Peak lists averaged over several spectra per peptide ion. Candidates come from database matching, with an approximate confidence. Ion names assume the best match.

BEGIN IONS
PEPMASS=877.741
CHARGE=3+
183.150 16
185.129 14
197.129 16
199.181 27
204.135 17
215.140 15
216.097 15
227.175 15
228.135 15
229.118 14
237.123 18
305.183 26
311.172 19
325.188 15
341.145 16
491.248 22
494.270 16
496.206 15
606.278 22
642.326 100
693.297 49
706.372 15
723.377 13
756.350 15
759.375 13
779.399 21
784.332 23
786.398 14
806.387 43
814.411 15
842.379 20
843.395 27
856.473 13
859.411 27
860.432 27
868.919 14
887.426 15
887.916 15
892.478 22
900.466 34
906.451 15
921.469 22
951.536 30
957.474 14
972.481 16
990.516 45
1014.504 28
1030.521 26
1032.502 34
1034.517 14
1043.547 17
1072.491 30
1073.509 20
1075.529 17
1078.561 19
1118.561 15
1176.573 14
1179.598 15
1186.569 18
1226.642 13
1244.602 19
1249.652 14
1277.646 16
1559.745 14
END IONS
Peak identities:
- 496.21: y4
- 756.35: y6
- 843.40: y7
- 1072.49: y9
- 1559.75: b16
- 779.40: y7-CH4SO
- 1249.65: y11-CH4SO
- 1014.50: y19-H2O++
- 1073.51: y9 13C
Proposed sequence: DAN[+0.9840]GINSN[+0.9840]ATSASLQLTQSIFDM[+15.9949]SK
Est. probability: 0.25
Runners-up: DAN[+0.9840]GIN[+0.9840]SNATSASLQLTQSIFDM[+15.9949]SK [0.25]; DANGIN[+0.9840]SN[+0.9840]ATSASLQLTQSIFDM[+15.9949]SK [0.05]
Too few site-determining ions to place the modification firmly.

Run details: The biological source of the sample is Escherichia coli. Peptide fragmentation: HCD.